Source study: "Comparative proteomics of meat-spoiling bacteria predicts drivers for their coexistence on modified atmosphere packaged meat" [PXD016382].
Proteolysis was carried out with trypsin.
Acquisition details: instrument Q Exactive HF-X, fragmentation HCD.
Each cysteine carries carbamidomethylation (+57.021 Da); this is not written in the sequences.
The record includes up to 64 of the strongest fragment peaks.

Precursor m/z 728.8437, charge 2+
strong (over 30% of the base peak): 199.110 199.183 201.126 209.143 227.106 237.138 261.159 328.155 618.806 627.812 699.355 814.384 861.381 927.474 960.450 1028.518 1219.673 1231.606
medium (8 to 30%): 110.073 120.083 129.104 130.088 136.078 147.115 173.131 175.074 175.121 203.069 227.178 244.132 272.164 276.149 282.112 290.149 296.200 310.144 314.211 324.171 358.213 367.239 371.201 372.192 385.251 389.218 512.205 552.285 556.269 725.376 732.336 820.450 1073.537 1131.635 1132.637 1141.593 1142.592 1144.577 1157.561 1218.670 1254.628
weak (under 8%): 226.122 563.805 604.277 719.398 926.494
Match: DSPETLDFYQNK
Assignment confidence: confident
Next best: nothing close
Modifications: none
Calculated monoisotopic mass: 1455.6518 Da
From protein: ATP-dependent DNA helicase (pcrA, A0AAW9K382)
Explained peaks: 120.083 is imm(F), 129.104 is y1-H2O, 130.088 is y1-NH3, 136.078 is imm(Y), 147.115 is y1, 175.074 is a2, 203.069 is b2, 244.132 is y2-NH3, 261.159 is y2, 282.112 is b3-H2O, 310.144 is PET-H2O internal, 328.155 is PET internal, 372.192 is y3-NH3, 389.218 is y3, 512.205 is b5-H2O, 552.285 is y4, 556.269 is PETLD internal, 618.806 is y10-H2O++, 627.812 is y10++, 699.355 is y5, 814.384 is y6, 927.474 is y7, 1028.518 is y8, 1157.561 is y9, 1254.628 is y10
Probably mixed in: LLSAIVEQQADDR, charge 2, m/z 729.39; its peaks: 175.121 is y1, 227.178 is b2, 290.149 is y2, 314.211 is b3, 385.251 is b4, 604.277 is y5, 732.336 is y6, 861.381 is y7, 960.450 is y8, 1073.537 is y9, 1144.577 is y10, 1231.606 is y11